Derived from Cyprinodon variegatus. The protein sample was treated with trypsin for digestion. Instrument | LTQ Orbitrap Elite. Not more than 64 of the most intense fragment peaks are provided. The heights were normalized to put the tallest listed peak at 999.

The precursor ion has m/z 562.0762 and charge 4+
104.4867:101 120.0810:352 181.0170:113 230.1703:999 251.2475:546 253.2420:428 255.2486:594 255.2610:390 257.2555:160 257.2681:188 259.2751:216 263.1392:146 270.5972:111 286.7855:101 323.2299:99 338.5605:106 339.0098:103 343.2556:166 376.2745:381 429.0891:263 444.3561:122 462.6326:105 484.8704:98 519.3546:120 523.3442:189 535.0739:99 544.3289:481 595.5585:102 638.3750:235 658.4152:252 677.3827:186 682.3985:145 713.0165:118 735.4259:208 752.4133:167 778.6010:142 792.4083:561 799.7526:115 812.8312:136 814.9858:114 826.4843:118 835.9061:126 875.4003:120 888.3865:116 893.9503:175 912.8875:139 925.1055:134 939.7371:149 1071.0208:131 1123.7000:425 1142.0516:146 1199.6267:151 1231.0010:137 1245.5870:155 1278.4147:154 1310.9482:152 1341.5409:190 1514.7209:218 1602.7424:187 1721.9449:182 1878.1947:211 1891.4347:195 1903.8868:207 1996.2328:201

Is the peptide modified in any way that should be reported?
Yes, modified as follows: a TMT 6/10/11-plex tag on the N-terminus, a TMT 6/10/11-plex tag on K9 and a TMT 6/10/11-plex tag on K14.

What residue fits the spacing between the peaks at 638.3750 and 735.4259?
The gap equals 97.0509 and corresponds to proline (P), which has a residue mass of 97.0528.

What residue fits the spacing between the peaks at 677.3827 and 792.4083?
The peaks are 115.0256 apart, matching aspartate (D) with residue mass 115.0269.

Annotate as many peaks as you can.
120.0810 is Imm-F | 230.1703 is whole tag | 343.2556 is b1 | 376.2745 is y1 | 523.3442 is y2 | 638.3750 is y3 | 677.3827 is b5 | 682.3985 is b9^2+ | 735.4259 is y4 | 792.4083 is b6 | 1721.9449 is y12-18

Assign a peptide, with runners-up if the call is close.
(tmt)-LYGGGDLTK(tmt)FPDFK(tmt), very strong